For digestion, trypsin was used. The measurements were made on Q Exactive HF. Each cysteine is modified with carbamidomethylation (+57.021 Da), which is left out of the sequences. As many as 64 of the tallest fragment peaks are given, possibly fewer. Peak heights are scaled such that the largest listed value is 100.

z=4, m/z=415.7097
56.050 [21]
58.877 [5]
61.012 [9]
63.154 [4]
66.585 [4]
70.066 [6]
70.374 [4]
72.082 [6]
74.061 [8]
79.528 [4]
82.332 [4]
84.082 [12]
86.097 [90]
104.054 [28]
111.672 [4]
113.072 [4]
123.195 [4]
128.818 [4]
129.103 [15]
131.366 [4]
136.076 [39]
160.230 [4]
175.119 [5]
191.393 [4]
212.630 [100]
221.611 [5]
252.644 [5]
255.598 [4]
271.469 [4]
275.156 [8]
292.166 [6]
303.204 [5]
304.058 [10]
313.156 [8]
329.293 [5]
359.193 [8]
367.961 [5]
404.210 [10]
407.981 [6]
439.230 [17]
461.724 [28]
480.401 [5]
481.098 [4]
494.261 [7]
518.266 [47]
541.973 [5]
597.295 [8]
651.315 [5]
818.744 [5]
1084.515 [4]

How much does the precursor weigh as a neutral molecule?
1658.810 Da, i.e. (m/z − 1.00728) × 4.

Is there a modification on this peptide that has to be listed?
None to report.

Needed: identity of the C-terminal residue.
The residue is arginine (R).

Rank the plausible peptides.
YKTTMIDRPDYTR
How sure: almost certain, 99%

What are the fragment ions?
86.10 is imm L/I | 518.27 is y8++ | 136.08 is imm Y | 461.72 is y7++ | 104.05 is imm M | 439.23 is y3 | 84.08 is imm K-NH3 | 404.21 is y6++ | 74.06 is imm T | 313.16 is b5++ | 494.26 is b4 | 292.17 is b2 | 70.07 is imm P | 175.12 is y1 | 651.32 is y5

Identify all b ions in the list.
b2, b4 and b5.

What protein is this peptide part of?
Glucose-methanol-choline oxidoreductase (CNAG_05258, J9VS38), residues 75 to 87.

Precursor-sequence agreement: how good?
Since the calculated m/z is 415.7094, the error works out to +0.6 ppm.

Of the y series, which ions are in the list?
y1, y3, y5, y6, y7 and y8.